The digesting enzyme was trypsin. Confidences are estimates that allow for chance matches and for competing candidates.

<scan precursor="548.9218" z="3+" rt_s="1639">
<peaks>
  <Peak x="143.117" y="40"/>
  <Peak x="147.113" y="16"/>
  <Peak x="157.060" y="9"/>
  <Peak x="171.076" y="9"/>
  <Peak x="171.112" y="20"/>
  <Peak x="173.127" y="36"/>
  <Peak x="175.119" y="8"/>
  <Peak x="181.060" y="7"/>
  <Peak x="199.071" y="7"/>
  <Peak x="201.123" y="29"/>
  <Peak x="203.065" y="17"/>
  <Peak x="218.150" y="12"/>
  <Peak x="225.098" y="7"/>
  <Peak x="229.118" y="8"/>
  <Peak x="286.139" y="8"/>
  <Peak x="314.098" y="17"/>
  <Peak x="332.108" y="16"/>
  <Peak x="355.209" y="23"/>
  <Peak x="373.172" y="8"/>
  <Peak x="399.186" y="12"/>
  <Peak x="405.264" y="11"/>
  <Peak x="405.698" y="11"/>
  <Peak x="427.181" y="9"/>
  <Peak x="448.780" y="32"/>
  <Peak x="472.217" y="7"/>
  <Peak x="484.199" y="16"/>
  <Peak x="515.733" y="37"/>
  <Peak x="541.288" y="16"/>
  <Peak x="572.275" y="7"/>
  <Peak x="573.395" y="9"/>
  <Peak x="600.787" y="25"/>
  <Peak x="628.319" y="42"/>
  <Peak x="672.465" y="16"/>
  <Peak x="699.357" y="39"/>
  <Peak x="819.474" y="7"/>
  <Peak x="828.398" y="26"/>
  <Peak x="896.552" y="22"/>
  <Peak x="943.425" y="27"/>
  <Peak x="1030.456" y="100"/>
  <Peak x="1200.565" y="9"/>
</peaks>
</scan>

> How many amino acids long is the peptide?
Peptide length = 15 residues.

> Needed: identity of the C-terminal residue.
K, lysine.

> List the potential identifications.
ESDLGISDEASWHAK
How sure: firm
Alternatives: none in contention

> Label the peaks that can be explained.
- y9+, 1030.456
- y5+, 628.319
- int LG-CO, 143.117
- y6+, 699.357
- y9++, 515.733
- y2-NH3+, 201.123
- y8+, 943.425
- y7+, 828.398
- y11++, 600.787
- y3+, 355.209
- int LG, 171.112
- b3-H2O+, 314.098
- int SD, 203.065
- y1+, 147.113
- y4+, 541.288
- b5-H2O+, 484.199
- b3+, 332.108
- y2+, 218.150
- y7-H2O++, 405.698
- y11+, 1200.565
- b4-H2O+, 427.181
- int DLG, 286.139
- int DL, 229.118
- int SDLG, 373.172
- b2-H2O+, 199.071
- y10++, 572.275
- y8++, 472.217

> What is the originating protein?
Zinc finger CCCH domain-containing protein 42 (At3g47120, Q9SD61), residues 17 to 31; it is shared, with other genes numbering 4.